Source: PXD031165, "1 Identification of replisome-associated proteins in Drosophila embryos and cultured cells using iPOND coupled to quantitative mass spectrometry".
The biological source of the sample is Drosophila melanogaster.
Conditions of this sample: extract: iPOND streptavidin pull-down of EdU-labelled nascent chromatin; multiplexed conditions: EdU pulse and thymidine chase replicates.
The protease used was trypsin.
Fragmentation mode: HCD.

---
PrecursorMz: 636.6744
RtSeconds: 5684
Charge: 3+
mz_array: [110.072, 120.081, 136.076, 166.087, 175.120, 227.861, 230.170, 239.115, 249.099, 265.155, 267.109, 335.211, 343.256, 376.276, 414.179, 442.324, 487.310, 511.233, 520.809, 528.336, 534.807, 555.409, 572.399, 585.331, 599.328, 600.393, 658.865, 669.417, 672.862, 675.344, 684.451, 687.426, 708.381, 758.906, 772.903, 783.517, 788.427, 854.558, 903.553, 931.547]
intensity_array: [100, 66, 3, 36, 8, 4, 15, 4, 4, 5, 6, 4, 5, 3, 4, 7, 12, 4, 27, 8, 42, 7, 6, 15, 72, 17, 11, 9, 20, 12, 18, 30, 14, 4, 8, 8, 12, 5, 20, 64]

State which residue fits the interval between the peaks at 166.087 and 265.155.
With a residue mass of 99.068, valine (V) matches the gap of 99.068.

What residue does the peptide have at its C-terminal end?
That is phenylalanine (F).

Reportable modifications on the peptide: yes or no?
Yes, namely a TMT 6/10/11-plex tag on the N-terminus.

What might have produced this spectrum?
[+229.1629]-SLGISPFHEFAEVVF
Confidence: confident
Close rivals: none

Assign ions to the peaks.
166.087 y1
265.155 y2
487.310 b3
600.393 b4
687.426 b5
931.547 b7
534.807 b8++
599.328 b9++
672.862 b10++
708.381 b11++
772.903 b12++
669.417 b5-H2O
572.399 a4
903.553 a7
239.115 internal-HE-CO
249.099 internal-HE-H2O
267.109 internal-HE
414.179 internal-FHE
511.233 internal-PFHE
110.072 immonium H
120.081 immonium F
230.170 tag ion

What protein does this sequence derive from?
Transthyretin (TTR, O46375, Bos taurus), residues 101 to 115.

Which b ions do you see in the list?
b3, b4, b5, b7, b8, b9, b10, b11 and b12.

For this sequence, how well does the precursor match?
-1.0 ppm, based on a calculated m/z of 636.6750.

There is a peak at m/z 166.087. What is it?
The ion observed at m/z 166.087 is y1. It represents the last residue (F), charge 1+.